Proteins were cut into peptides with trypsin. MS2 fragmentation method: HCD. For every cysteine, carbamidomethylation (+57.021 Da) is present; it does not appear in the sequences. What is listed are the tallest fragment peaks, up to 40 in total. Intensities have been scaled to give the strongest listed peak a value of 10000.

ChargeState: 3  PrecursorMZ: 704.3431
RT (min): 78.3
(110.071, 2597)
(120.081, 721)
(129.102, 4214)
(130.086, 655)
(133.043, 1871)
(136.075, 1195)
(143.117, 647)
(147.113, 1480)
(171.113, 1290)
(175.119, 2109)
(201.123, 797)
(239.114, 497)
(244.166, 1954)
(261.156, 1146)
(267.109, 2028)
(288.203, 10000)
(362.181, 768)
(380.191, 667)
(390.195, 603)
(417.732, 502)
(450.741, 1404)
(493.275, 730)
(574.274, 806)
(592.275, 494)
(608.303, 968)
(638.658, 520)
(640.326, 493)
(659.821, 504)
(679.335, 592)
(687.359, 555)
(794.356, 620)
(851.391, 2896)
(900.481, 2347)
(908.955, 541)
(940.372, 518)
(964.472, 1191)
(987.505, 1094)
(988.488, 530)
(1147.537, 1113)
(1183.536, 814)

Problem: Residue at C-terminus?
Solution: Lysine, written K.

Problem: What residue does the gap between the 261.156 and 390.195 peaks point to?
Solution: The gap equals 129.039 and corresponds to glutamate (E), which has a residue mass of 129.043.

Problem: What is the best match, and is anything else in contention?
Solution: HEILDADGICSPGEKVENK
Assignment confidence: 99%

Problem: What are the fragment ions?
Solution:
110.071,imm H
129.102,y1-H2O
130.086,y1-NH3
133.043,imm C(cam)
143.117,internal-GI-CO
147.113,y1
171.113,internal-GI
239.114,a2
261.156,y2
267.109,b2
362.181,b3-H2O
380.191,b3
390.195,y3
450.741,y8++
493.275,b4
574.274,y10++
608.303,b5
640.326,internal-PGEKVE
679.335,b6
794.356,b7
851.391,b8
900.481,y8
964.472,b9
987.505,y9
1147.537,y10

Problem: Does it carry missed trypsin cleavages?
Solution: 1 altogether: after K15.

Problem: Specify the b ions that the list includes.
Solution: b2, b3, b4, b5, b6, b7, b8 and b9.

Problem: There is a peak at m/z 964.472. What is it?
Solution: m/z 964.472 corresponds to b9, i.e. the first 9 residues (HEILDADGI), charge 1+.